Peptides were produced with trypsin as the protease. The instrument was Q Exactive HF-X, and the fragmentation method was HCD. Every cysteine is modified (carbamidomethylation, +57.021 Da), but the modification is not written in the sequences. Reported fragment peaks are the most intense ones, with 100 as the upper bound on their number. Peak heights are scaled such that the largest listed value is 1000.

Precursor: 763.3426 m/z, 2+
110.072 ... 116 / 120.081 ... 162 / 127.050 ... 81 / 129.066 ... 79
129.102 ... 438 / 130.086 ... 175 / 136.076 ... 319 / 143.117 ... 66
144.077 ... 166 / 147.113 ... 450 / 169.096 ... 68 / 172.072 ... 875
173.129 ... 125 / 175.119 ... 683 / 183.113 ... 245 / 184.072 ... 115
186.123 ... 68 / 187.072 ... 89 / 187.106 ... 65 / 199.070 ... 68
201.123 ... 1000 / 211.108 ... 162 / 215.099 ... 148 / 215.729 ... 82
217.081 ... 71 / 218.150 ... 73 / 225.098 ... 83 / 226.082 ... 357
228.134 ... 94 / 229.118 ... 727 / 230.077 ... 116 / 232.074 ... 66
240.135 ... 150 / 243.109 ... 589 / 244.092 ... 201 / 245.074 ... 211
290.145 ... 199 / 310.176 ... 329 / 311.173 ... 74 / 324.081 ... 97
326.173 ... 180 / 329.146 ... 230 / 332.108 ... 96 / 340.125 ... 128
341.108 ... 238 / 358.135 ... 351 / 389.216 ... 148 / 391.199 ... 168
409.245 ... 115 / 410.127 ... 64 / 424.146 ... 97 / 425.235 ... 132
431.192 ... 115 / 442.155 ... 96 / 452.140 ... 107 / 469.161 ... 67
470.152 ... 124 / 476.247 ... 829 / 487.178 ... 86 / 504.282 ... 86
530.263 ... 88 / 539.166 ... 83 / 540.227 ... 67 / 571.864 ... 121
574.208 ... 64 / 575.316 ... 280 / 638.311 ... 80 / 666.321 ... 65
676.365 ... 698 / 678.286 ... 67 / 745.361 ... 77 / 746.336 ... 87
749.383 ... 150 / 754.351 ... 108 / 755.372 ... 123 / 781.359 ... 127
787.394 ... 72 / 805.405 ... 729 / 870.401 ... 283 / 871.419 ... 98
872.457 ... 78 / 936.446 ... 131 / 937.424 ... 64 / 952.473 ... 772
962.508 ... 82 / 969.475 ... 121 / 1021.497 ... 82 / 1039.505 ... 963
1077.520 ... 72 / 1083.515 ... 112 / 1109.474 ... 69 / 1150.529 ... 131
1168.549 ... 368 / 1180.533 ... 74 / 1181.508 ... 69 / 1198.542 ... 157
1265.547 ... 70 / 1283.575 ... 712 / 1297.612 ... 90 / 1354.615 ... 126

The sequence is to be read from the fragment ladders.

For precursor m/z 763.3426 and charge 2+: neutral mass 1524.671 Da.

The y series goes from the C-terminus, and its starting value is water plus a proton (19.018):
y1 175.119: +156.101 = R
y2 290.145: +115.026 = D
y3 389.216: +99.071 = V
y4 476.247: +87.031 = S
y5 575.316: +99.069 = V
y6 676.365: +101.049 = T
y7 805.405: +129.040 = E
y8 952.473: +147.068 = F
y9 1039.505: +87.032 = S
y10 1168.549: +129.044 = E
y11 1283.575: +115.026 = D
y12 1354.615: +71.040 = A
What is left from the last y ion to MH+: 171.06 = a gap, perhaps G + N

b ladder from the N-terminus, baseline proton = 1.007:
b2 172.072: +171.065 = a gap, perhaps G + N
b3 243.109: +71.037 = A
b4 358.135: +115.026 = D
b5 487.178: +129.043 = E
b6 574.208: +87.030 = S

The steps fix [171.065 Da]ADESFETVSVDR, where a mass stands for residues that they leave open.

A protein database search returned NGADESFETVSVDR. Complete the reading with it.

171.065: NG, 171.064 by calculation
Calculated mass 1524.669 Da; observed 1524.671 Da.

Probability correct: 0.99
Peaks accounted for: 120.081 imm(F), 129.066 int. GA, 144.077 a2, 169.096 int. VS-18, 172.072 b2, 173.129 int. TV-28, 175.119 y1, 183.113 int. TV-18, 187.072 int. AD, 187.106 int. VS, 199.070 int. ES-18, 201.123 int. TV, 217.081 int. ES, 225.098 b3-18, 226.082 b3-17, 243.109 b3, 244.092 int. GAD, 290.145 y2, 332.108 int. DES, 340.125 b4-18, 341.108 b4-17, 358.135 b4, 389.216 y3, 470.152 b5-17, 476.247 y4, 487.178 b5, 574.208 b6, 575.316 y5, 676.365 y6, 787.394 y7-18, 805.405 y7, 952.473 y8, 1021.497 y9-18, 1039.505 y9, 1150.529 y10-18, 1168.549 y10, 1283.575 y11, 1354.615 y12